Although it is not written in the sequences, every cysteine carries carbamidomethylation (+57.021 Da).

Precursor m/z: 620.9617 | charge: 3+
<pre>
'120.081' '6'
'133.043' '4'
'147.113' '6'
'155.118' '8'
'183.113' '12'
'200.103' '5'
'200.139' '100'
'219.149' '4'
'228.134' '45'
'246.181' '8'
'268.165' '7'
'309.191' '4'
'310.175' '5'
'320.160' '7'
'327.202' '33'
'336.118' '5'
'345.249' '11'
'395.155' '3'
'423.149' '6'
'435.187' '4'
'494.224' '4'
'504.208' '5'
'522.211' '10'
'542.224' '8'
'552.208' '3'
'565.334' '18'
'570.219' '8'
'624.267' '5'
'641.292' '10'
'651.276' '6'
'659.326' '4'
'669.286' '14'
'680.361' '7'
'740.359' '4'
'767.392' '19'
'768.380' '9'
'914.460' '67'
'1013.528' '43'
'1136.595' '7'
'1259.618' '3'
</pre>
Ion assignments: 120.08 -> imm(F) | 133.04 -> imm(C(cam)) | 147.11 -> y1 | 200.10 -> b2 | 659.33 -> y5 | 1259.62 -> y10
Proposed sequence: AQELCPENFIHFNNK, probability 70%; else none of these, probability 30%

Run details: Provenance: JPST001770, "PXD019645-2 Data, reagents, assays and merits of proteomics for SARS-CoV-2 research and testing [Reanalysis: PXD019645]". The proteins underwent trypsin digestion. Note that the instrument was Orbitrap Fusion Lumos.